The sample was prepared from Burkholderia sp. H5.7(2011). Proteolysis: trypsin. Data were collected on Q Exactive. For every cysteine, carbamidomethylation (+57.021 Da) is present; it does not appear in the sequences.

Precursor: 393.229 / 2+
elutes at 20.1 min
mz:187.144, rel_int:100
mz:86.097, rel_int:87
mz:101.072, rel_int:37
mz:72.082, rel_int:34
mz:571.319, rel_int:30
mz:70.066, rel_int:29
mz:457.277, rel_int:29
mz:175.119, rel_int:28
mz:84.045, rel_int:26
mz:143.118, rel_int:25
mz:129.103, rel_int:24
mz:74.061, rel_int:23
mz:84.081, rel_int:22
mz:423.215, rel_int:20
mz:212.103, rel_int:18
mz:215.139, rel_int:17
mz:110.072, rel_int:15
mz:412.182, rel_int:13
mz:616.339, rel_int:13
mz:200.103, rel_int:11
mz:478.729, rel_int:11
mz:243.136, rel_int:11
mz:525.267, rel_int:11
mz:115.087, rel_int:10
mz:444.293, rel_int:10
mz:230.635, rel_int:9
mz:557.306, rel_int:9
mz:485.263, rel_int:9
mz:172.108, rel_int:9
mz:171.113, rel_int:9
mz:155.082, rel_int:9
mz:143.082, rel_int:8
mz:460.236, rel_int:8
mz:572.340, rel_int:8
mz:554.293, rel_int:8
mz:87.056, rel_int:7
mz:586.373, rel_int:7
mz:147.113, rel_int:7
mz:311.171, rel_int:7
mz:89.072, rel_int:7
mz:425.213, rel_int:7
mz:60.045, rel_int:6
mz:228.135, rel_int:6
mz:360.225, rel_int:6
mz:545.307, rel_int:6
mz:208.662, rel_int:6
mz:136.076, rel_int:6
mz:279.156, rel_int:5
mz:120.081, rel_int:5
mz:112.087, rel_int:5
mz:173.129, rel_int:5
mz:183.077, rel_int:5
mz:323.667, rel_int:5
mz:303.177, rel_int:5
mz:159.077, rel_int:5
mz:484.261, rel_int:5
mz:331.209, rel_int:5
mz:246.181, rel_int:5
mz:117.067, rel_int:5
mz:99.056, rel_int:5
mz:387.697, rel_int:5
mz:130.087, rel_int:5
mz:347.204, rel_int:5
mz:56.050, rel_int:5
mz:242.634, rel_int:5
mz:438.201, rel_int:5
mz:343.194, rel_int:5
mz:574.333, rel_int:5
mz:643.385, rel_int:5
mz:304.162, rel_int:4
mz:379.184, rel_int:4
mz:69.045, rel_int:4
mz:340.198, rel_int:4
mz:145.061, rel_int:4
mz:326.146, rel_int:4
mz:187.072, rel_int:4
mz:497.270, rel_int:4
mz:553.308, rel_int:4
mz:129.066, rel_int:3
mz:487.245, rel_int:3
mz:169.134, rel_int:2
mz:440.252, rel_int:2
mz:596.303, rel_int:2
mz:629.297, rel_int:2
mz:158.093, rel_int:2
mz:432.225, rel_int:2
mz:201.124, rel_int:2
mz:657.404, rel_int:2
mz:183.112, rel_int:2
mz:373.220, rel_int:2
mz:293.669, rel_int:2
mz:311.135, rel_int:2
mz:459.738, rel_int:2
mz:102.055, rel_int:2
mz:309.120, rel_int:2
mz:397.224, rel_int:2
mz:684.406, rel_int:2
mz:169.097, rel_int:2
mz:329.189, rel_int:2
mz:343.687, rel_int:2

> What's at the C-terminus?
K (lysine).

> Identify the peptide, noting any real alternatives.
TLNPNVK (prob. 0.99)

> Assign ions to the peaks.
{"Imm-P": 70.066, "Imm-V": 72.082, "a1": 74.061, "Imm-K-NH3": 84.081, "Imm-L/I": 86.097, "Imm-N": 87.056, "y1-H2O": 129.103, "y1-NH3": 130.087, "y1": 147.113, "a2": 187.144, "b2": 215.139, "y2": 246.181, "b3-H2O": 311.171, "internal-NPN": 326.146, "y3": 360.225, "internal-NPNV": 425.213, "y4-NH3": 440.252, "y4": 457.277, "y5-NH3": 554.293, "y5": 571.319, "y6": 684.406}

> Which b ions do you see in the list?
b2.